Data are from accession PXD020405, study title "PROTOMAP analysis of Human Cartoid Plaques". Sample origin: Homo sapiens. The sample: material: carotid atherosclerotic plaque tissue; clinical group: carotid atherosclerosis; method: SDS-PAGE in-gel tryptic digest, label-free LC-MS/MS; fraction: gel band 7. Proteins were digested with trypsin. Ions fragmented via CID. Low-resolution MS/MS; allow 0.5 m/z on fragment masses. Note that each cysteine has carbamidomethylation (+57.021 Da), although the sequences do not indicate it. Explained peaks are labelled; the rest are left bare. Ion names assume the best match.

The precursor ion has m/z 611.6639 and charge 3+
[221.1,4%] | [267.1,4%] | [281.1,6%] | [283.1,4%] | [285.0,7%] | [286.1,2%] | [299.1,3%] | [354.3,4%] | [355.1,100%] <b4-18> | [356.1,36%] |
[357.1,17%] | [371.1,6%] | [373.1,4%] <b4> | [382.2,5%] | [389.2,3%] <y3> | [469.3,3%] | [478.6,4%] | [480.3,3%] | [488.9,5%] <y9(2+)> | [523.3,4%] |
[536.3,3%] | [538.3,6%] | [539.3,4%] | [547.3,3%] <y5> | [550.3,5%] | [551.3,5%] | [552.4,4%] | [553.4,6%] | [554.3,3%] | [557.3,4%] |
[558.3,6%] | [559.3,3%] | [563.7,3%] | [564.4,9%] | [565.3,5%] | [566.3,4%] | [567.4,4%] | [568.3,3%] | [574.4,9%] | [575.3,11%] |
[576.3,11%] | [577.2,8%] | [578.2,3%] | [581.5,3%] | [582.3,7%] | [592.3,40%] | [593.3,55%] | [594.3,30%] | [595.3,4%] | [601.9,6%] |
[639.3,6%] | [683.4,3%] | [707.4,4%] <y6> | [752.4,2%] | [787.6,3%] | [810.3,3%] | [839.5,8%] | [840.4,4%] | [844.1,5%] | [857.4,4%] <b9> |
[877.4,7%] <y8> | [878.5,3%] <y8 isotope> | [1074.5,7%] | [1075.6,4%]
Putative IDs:
1. LTASSVGQIVGLCSAEIK, 99%
Calculated mass: 1831.9713 Da | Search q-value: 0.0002 | Organism: Homo sapiens | Order not shown by the fragments: L1-S4, S5-I9, G11-L12, S14-A15, E16-K18